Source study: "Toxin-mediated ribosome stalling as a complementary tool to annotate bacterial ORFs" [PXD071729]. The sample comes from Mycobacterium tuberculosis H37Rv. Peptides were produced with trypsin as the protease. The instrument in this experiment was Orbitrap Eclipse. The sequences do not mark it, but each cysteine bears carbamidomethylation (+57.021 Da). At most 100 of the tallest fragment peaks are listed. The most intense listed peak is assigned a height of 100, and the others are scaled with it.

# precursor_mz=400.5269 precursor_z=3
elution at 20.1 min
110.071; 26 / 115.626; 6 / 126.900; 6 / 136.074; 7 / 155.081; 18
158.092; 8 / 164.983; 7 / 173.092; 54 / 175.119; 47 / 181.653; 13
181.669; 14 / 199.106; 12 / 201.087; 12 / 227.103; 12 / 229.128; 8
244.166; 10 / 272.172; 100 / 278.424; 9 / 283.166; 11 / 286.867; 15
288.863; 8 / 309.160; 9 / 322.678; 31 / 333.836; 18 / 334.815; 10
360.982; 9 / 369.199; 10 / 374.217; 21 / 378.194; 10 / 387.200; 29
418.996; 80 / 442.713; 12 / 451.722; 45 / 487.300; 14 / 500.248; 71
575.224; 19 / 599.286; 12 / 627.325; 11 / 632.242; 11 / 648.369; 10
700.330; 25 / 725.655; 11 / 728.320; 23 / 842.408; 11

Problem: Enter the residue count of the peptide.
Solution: 10 amino acid residues.

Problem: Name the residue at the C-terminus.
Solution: Arginine, written R.

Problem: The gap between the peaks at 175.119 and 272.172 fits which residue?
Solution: The step is 97.053; proline (P) has residue mass 97.053 and matches it.

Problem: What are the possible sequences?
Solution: AEPEESREPR (confidence 99%)

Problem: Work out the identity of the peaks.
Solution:
| m/z | ion |
|---|---|
| 158.092 | y1-NH3 |
| 173.092 | a2 |
| 175.119 | y1 |
| 199.106 | int. EP-CO |
| 201.087 | b2 |
| 227.103 | int. EP |
| 272.172 | y2 |
| 322.678 | y5++ |
| 333.836 | y8+++ |
| 378.194 | y6-H2O++ |
| 387.200 | y6++ |
| 442.713 | y7-H2O++ |
| 451.722 | y7++ |
| 500.248 | y8++ |
| 627.325 | y5-NH3 |
| 728.320 | int. PEESRE |